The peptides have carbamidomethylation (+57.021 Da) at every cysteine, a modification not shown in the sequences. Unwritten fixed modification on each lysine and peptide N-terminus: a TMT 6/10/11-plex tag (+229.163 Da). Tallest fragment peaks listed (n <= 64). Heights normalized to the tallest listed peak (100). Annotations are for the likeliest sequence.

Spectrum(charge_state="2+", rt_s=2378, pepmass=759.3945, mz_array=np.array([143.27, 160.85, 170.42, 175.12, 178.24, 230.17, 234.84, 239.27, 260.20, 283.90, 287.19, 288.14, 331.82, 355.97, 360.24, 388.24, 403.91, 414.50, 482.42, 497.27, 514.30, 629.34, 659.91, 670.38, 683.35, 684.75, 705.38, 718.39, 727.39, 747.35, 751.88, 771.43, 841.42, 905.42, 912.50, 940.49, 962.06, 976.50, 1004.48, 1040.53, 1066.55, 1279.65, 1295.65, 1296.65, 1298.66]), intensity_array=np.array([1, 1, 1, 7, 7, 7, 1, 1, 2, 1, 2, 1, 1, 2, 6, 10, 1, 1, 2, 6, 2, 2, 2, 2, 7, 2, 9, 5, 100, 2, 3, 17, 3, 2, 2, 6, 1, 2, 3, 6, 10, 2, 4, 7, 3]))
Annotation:
175.12  y1
514.30  y4
670.38  y6
771.43  y7
287.19  b1
388.24  b2
747.35  b5
905.42  b7
1004.48  b8
497.27  y4-NH3
1066.55  y10-CH4SO
683.35  b5-CH4SO
841.42  b7-CH4SO
940.49  b8-CH4SO
360.24  a2
976.50  a8
727.39  precursor-CH4SO^2
230.17  intact tag
Top hit: GTPM[+15.9949]DTGVPLER
Estimated confidence: near certain, 99%
Could also be: nothing close
Mods: oxidation on M4
Precursor error: -0.9 ppm
Matched intensity: 72%
Bond coverage: 7 of 11
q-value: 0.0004
Source protein: pyruvate carboxylase (PC, A0ABI8ASF2)
Location: 884-895
Residues the ladder does not order: P3-D5, P9-E11

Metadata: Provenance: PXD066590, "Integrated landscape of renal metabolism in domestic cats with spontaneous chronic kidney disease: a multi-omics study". The material is from Felis catus. Sample details: material: kidney cortex. The enzyme used for digestion was trypsin. Instrument | Orbitrap Fusion Lumos.